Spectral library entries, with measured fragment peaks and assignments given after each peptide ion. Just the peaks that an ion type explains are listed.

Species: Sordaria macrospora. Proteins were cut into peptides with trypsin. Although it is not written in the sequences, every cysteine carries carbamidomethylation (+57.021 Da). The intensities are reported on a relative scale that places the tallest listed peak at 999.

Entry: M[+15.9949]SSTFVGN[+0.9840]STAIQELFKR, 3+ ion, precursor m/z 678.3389
  m/z:171.076; int:93; id:b2-CH4SO
  m/z:175.119; int:177; id:y1
  m/z:207.080; int:149; id:a2
  m/z:235.075; int:340; id:b2
  m/z:450.282; int:99; id:y3
  m/z:563.366; int:129; id:y4
  m/z:596.837; int:97; id:y10^2
  m/z:692.413; int:226; id:y5
  m/z:732.398; int:104; id:y13^2
  m/z:820.469; int:543; id:y6
  m/z:933.553; int:277; id:y7
  m/z:1004.593; int:115; id:y8
  m/z:1105.645; int:151; id:y9
  m/z:1192.667; int:156; id:y10
  m/z:1307.693; int:96; id:y11
  m/z:1364.716; int:999; id:y12
Confidence in the match: confident